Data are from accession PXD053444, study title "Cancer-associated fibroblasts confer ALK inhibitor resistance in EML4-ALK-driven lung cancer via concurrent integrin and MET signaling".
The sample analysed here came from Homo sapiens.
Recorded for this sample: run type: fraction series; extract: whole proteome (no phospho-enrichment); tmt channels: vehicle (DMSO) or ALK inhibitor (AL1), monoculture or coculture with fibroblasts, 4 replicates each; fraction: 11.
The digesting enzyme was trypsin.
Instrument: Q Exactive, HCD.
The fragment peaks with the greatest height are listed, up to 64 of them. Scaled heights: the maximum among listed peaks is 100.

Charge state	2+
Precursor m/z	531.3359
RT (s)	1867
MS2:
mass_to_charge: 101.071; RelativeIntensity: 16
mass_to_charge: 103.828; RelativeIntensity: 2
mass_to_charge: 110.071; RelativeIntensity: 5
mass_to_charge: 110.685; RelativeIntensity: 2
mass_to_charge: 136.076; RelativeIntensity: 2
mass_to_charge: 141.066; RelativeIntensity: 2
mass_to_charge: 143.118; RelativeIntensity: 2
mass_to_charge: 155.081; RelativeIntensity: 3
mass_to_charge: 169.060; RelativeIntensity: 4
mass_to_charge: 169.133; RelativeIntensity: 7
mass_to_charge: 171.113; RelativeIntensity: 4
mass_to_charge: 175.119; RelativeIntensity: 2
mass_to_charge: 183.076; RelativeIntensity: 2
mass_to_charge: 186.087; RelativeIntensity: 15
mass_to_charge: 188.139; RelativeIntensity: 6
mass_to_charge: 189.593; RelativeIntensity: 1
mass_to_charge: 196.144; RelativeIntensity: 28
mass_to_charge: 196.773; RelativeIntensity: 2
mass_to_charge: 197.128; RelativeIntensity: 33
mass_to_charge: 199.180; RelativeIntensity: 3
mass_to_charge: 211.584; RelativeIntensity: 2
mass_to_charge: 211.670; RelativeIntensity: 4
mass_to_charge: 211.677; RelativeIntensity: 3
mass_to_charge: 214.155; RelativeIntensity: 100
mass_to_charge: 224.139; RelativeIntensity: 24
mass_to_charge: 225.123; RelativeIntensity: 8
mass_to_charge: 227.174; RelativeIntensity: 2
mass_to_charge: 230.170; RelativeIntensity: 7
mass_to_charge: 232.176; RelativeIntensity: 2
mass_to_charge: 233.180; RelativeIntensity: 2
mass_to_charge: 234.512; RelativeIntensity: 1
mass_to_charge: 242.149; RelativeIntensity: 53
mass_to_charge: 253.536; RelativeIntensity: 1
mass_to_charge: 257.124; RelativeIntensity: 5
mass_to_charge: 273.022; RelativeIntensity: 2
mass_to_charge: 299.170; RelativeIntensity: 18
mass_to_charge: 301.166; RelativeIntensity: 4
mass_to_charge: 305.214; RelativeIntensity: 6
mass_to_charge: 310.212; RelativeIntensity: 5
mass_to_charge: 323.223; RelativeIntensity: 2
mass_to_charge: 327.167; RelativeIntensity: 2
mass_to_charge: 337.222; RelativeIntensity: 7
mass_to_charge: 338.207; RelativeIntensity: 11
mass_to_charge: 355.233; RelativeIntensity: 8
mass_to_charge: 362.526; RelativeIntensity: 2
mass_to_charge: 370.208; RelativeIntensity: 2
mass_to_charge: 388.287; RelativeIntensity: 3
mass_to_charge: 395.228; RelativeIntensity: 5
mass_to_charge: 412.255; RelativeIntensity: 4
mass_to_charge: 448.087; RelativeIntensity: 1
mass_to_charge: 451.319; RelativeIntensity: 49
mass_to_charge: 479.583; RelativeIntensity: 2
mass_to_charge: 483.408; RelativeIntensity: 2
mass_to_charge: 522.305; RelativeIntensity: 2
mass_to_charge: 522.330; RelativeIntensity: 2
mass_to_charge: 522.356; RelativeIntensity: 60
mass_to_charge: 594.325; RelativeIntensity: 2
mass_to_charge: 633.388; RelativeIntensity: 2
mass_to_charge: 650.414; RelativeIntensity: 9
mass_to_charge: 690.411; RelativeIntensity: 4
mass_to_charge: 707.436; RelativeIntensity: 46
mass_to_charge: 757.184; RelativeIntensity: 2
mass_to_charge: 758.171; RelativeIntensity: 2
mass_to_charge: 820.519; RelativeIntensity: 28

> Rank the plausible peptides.
#1 QIIGQAK[+304.2071] - 99%

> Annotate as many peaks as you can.
101.071 [a_1], 143.118 [internal IG-CO], 171.113 [internal IG], 186.087 [internal GQ], 199.180 [internal II-CO], 214.155 [a_2], 224.139 [b_2-H2O], 225.123 [b_2-NH3], 227.174 [internal II], 242.149 [b_2], 257.124 [internal GQA], 299.170 [internal IGQ], 305.214 [tag ion], 337.222 [b_3-H2O], 338.207 [b_3-NH3], 355.233 [b_3], 370.208 [internal IGQA], 395.228 [b_4-NH3], 412.255 [b_4], 451.319 [y_1], 522.305 [b_5-H2O], 522.330 [parent-H2O++], 522.356 [y_2], 594.325 [b_6-NH3], 633.388 [y_3-NH3], 650.414 [y_3], 690.411 [y_4-NH3], 707.436 [y_4], 820.519 [y_5]

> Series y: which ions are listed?
y1, y2, y3, y4 and y5.

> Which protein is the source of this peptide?
Cytochrome c oxidase subunit NDUFA4 (NDUFA4, O00483), residues 4 to 10.